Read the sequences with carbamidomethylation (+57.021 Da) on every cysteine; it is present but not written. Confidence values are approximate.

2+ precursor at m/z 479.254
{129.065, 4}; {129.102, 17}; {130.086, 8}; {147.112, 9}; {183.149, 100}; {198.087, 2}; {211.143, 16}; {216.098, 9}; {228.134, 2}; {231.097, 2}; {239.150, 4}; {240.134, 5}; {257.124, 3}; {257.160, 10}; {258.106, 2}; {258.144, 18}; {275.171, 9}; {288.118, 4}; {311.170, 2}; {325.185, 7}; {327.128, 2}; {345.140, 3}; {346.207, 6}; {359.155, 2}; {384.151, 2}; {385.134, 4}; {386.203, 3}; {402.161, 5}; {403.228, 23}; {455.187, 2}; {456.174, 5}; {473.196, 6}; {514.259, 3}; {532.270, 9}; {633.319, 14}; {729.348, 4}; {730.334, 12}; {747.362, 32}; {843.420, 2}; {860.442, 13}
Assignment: PINTEGAQK
ID confidence: very strong, 99%
Intensity explained: 92%
Observed mass: 956.493 Da
Stretches of unproven order: none
Interpreted peaks:
y1+: 147.112
y2+: 275.171
y3+: 346.207
y4+: 403.228
y5+: 532.270
y6+: 633.319
y7+: 747.362
y8+: 860.442
b2+: 211.143
b3+: 325.185
y1-H2O+: 129.102
y1-NH3+: 130.086
y2-H2O+: 257.160
y2-NH3+: 258.144
y4-NH3+: 386.203
y5-H2O+: 514.259
y7-H2O+: 729.348
y7-NH3+: 730.334
y8-NH3+: 843.420
a2+: 183.149
internal GA: 129.065
internal NT-H2O: 198.087
internal NT: 216.098
internal IN: 228.134
internal TE: 231.097
internal GAQ: 257.124
internal EGA: 258.106
internal TEG: 288.118
internal NTE-H2O: 327.128
internal NTE: 345.140
internal TEGA: 359.155
internal NTEG: 402.161

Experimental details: Taxon: Arabidopsis thaliana. Experimental condition: material: recombinant GST-RCD1 protein; treatment: in vitro kinase assay with GST-PPK4; extract: TiO2 phosphopeptide enrichment. Enzyme used for proteolysis: trypsin. The measurements used Q Exactive HF as the mass spectrometer and HCD for fragmentation.